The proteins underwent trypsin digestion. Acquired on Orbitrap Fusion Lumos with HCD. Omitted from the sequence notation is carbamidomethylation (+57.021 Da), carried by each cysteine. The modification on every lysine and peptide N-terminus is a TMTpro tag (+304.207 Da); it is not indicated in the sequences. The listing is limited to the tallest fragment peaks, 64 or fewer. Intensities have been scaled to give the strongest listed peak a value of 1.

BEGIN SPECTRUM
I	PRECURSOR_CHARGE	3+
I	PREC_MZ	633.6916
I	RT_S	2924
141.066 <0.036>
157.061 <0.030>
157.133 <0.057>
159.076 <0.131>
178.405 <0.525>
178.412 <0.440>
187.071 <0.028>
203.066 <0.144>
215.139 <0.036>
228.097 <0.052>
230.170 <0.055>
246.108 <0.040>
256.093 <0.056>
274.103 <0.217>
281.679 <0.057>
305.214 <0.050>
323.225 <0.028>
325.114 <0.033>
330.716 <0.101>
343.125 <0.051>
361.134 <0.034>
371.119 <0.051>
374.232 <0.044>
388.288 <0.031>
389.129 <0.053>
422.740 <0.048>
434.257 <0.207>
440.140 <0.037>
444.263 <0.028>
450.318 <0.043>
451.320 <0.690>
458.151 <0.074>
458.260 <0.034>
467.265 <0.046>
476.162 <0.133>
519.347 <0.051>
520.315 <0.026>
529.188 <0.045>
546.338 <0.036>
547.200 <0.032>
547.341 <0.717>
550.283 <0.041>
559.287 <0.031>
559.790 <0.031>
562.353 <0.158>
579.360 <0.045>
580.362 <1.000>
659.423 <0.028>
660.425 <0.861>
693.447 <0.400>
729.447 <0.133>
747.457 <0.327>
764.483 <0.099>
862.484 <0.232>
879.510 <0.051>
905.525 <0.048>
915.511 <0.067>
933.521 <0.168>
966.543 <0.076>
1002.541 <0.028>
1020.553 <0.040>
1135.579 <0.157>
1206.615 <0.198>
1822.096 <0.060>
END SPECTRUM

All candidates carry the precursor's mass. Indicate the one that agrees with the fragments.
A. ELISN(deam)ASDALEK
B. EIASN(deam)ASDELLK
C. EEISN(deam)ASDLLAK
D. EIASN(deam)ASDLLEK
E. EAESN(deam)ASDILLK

Choice A (ELISN(deam)ASDALEK).

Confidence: 0.99
Annotated peaks: 141.07 -> internal AS-18; 159.08 -> internal AS; 187.07 -> internal N(deam)A; 203.07 -> internal SN(deam); 256.09 -> internal SN(deam)A-18; 274.10 -> internal SN(deam)A; 281.68 -> y2-18^2+; 305.21 -> intact tag; 361.13 -> internal SN(deam)AS; 374.23 -> y4-17^2+; 389.13 -> internal N(deam)ASD; 434.26 -> b1; 451.32 -> y1; 519.35 -> a2; 547.34 -> b2; 562.35 -> y2-18; 580.36 -> y2; 660.43 -> b3; 693.45 -> y3; 729.45 -> b4-18; 747.46 -> b4; 764.48 -> y4; 862.48 -> b5; 879.51 -> y5; 905.53 -> a6; 915.51 -> b6-18; 933.52 -> b6; 966.54 -> y6; 1002.54 -> b7-18; 1020.55 -> b7; 1135.58 -> b8; 1206.62 -> b9